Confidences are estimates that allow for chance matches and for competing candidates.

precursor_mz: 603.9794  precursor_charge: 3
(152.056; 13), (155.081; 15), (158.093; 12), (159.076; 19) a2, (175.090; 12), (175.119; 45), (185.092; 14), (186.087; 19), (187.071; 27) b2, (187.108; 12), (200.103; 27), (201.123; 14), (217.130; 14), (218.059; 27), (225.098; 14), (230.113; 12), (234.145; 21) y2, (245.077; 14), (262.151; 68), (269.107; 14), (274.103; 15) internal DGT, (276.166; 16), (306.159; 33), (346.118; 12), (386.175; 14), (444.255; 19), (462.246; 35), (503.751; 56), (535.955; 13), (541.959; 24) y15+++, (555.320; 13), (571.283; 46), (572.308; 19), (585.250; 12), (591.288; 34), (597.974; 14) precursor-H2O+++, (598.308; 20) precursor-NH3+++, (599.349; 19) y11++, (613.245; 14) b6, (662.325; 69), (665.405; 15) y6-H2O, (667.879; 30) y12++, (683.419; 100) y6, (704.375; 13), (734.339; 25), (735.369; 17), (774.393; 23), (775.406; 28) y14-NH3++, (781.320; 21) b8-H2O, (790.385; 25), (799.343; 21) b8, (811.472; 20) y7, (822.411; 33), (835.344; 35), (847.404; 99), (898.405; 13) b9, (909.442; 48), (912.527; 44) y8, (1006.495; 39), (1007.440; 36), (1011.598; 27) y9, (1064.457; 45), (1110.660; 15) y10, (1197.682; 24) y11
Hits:
  ADGTMHSVVTQPRPVSK | confident, 99%
Calculated mass: 1808.9203 Da
Precursor error: -2.2 ppm
Matched intensity: 31%
Bonds covered: 9 of 16
Source protein: Non-ribosomal peptide synthetase (SPO0847, Q5LV55)
Residues: 917-933
Taxon: Ruegeria pomeroyi
Order not fixed by the main ion series: A1-D2, G3-M5, P12-V15, S16-K17
Apparently also in the isolation window: AAGC(+57.02)GQAEWTR, 2+, precursor 603.77. Ions: y1 175.12, b3 200.10, y2 276.17, y3 462.25, y4 591.29, y5 662.33, y6 790.39, y7 847.40, y8 1007.44, y9 1064.46

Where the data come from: Organisms in this study: Alteromonas macleodii and Ruegeria pomeroyi DSS-3. Sample conditions: strain: DSS-3; material: cells; medium: glucose + acetate. The peptides come from proteins digested with trypsin. Instrument | Orbitrap Fusion.